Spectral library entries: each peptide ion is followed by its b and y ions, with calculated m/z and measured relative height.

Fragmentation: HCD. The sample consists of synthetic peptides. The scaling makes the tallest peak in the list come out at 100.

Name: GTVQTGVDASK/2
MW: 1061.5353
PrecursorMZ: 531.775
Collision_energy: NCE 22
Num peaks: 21
147.113 5 y1
159.076 16 b2
234.145 11 y2
258.145 15 b3
305.182 9 y3
386.203 26 b4
403.206 37 y8^2+
420.209 20 y4
452.740 99 y9^2+
487.251 24 b5
503.264 6 y10^2+
519.277 9 y5
544.273 2 b6
576.299 74 y6
643.341 5 b7
677.346 100 y7
758.368 2 b8
805.405 67 y8
829.405 3 b9
904.473 15 y9
916.437 2 b10

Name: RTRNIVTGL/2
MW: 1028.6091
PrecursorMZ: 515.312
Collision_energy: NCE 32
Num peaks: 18
132.102 52 y1
189.123 99 y2
258.156 2 b2
264.654 52 b4^2+
290.171 100 y3
321.196 40 b5^2+
370.730 72 b6^2+
389.239 9 y4
414.257 15 b3
421.254 61 b7^2+
437.261 16 y8^2+
449.764 75 b8^2+
528.300 6 b4
641.384 7 b5
740.453 9 b6
772.468 10 y7
873.515 28 y8
898.522 4 b8

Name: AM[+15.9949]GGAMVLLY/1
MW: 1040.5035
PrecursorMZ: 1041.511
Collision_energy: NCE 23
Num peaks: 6
333.123 2 b4
404.160 2 b5
535.200 12 b6
634.269 50 b7
747.353 75 b8
860.437 100 b9

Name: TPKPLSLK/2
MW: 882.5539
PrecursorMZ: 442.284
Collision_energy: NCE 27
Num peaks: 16
147.113 46 y1
199.108 19 b2
260.197 8 y2
279.186 1 y5^2+
312.689 1 b6^2+
327.203 11 b3
343.234 39 y6^2+
347.229 8 y3
391.760 76 y7^2+
460.313 3 y4
537.340 4 b5
557.366 100 y5
624.372 16 b6
685.461 36 y6
737.456 29 b7
782.513 11 y7

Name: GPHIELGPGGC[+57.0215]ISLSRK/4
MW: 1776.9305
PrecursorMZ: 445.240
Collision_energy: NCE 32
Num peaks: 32
147.113 5 y1
155.081 11 b2
252.169 3 y4^2+
267.637 2 b5^2+
292.140 14 b3
295.685 5 y5^2+
303.214 3 y2
324.179 4 b6^2+
352.227 1 y6^2+
352.690 3 b7^2+
358.862 76 y10^3+
377.869 7 y11^3+
390.246 24 y3
405.224 10 b4
429.727 1 b9^2+
432.242 7 y7^2+
458.238 2 b10^2+
460.753 12 y8^2+
489.263 70 y9^2+
503.330 27 y4
534.267 30 b5
537.790 100 y10^2+
566.301 35 y11^2+
590.362 59 y5
622.843 2 y12^2+
647.351 7 b6
687.364 2 y13^2+
703.446 16 y6
704.373 18 b7
863.477 4 y7
920.498 5 y8
977.520 13 y9

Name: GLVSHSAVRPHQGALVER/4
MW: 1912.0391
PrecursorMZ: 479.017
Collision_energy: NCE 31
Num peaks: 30
171.113 25 b2
175.119 29 y1
258.661 1 y4^2+
270.181 4 b3
304.162 9 y2
403.230 22 y3
423.899 2 b12^3+
442.906 4 b13^3+
455.249 1 y8^2+
473.932 1 y13^3+
494.272 2 b5
503.775 3 y9^2+
504.279 2 b15^3+
516.314 14 y4
519.618 55 y14^3+
548.629 43 y15^3+
571.315 8 b11^2+
581.652 24 y16^3+
581.826 6 y10^2+
587.351 5 y5
631.360 12 y11^2+
635.344 2 b12^2+
644.373 17 y6
663.855 3 b13^2+
666.878 25 y12^2+
699.373 4 b14^2+
710.394 100 y13^2+
772.431 4 y7
778.924 9 y14^2+
822.440 5 y15^2+

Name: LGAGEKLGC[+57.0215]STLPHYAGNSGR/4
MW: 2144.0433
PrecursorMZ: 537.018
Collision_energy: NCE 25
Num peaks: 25
171.113 14 b2
175.119 1 y1
242.150 3 b3
320.155 2 y9^3+
431.202 1 y8^2+
474.578 1 b14^3+
479.728 7 y9^2+
490.237 2 y5
536.270 1 y10^2+
537.766 59 b11^2+
556.309 1 b6
561.274 4 y6
573.286 3 y16^3+
586.794 2 y11^2+
616.300 2 y17^3+
630.310 5 y12^2+
635.307 21 y18^3+
658.987 44 y19^3+
677.994 100 y20^3+
710.325 1 y13^2+
724.337 4 y7
738.836 5 y14^2+
795.378 2 y15^2+
958.449 2 y9
1074.525 1 b11

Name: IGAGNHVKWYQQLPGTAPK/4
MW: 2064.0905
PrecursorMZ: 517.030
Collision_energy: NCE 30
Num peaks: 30
147.113 8 y1
171.113 10 b2
242.150 3 b3
244.166 20 y2
285.666 27 y6^2+
299.171 2 b4
315.203 3 y3
325.174 1 b7^2+
342.208 1 y7^2+
416.250 2 y4
418.884 4 b11^3+
461.570 7 b12^3+
473.272 8 y5
482.262 1 b9^2+
499.265 3 b13^3+
550.273 3 b6
563.793 2 b10^2+
570.325 100 y6
584.306 3 b16^3+
608.657 3 y16^3+
627.823 9 b11^2+
632.336 8 y17^3+
640.336 11 b18^3+
644.838 2 y11^2+
649.342 4 b7
651.343 34 y18^3+
691.852 23 b12^2+
748.394 3 b13^2+
758.420 1 y13^2+
811.467 3 y8

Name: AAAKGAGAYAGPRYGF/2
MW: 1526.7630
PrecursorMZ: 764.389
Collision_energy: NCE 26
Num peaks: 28
143.081 9 b2
214.119 8 b3
342.214 13 b4
386.171 1 y3
399.235 15 b5
470.272 30 b6
527.294 9 b7
542.272 1 y4
571.807 8 b13^2+
598.331 14 b8
639.325 12 y5
653.339 10 b14^2+
657.833 64 y13^2+
681.849 8 b15^2+
693.352 56 y14^2+
696.346 32 y6
728.870 11 y15^2+
761.394 14 b9
767.383 26 y7
832.431 12 b10
889.453 5 b11
930.447 28 y8
1001.484 13 y9
1058.505 45 y10
1129.542 22 y11
1186.564 100 y12
1314.659 5 y13
1385.696 2 y14

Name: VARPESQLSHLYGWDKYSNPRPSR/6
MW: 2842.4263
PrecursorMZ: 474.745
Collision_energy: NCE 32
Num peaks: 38
171.113 3 b2
175.119 7 y1
277.158 3 b5^2+
306.682 7 y5^2+
326.170 6 y8^3+
327.214 2 b3
359.204 13 y3
363.704 4 y6^2+
368.868 10 y9^3+
369.196 9 b10^3+
407.220 40 y7^2+
469.237 6 y11^3+
488.244 11 y12^3+
488.752 100 y8^2+
542.279 4 b14^3+
542.599 16 y13^3+
552.799 48 y9^2+
553.291 35 b10^2+
553.309 35 b5
580.294 16 y14^3+
580.622 12 b15^3+
609.833 1 b11^2+
610.313 35 y10^2+
612.358 3 y5
625.980 18 y15^3+
640.341 2 b6
654.990 15 y16^3+
692.685 5 y17^3+
703.352 6 y11^2+
731.863 21 y12^2+
764.382 4 y19^3+
768.400 2 b7
813.395 28 y13^2+
861.435 2 b22^3+
869.937 12 y14^2+
870.429 15 b15^2+
938.466 2 y15^2+
968.516 2 b9